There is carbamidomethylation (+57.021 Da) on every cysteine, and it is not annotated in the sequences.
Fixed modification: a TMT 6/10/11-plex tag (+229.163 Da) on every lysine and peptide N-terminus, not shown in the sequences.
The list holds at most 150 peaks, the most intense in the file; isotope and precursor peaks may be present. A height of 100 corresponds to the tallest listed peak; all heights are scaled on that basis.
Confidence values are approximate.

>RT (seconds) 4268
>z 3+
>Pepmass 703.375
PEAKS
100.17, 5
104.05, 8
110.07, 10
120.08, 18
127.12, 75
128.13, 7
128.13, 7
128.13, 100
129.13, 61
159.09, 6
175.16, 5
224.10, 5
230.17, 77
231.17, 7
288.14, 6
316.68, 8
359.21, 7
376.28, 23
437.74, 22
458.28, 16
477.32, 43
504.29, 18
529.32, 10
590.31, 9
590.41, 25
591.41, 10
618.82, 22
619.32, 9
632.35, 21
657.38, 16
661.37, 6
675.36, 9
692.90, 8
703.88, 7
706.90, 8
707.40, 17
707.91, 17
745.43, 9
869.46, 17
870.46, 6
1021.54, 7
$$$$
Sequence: HHQIEFTGGLGPSVGMVL (confidence 90%)
Elemental formula: C92[13C]4H151N24[15N]O26S; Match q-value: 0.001; From protein: Alanine--glyoxylate aminotransferase (agxtb, Q6PHK4); Residues: 373-390; Organism: Danio rerio; Measured neutral mass: 2107.103 Da; Specificity: one end was not made by the enzyme; Order taken from the database: H1-H2, T7-G8, G11-L18
Peak identities: 104.05 -> M immonium; 110.07 -> H immonium; 120.08 -> F immonium; 127.12 -> tag reporter; 128.13 -> tag reporter; 128.13 -> tag reporter; 128.13 -> tag reporter; 129.13 -> tag reporter; 230.17 -> intact tag; 231.17 -> intact tag M+1; 288.14 -> int VGM; 316.68 -> b3^2; 437.74 -> b5^2; 504.29 -> b2; 590.31 -> b8^2; 618.82 -> b9^2; 619.32 -> b9^2 M+1; 632.35 -> b3; 675.36 -> b10^2; 745.43 -> b4; 1021.54 -> b6

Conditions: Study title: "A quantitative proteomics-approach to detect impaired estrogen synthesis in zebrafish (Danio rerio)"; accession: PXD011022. The sample derives from Danio rerio. Recorded for this sample: material: liver; time: 21 days exposure. Proteolysis: trypsin. Mass spectrometer used: Q Exactive.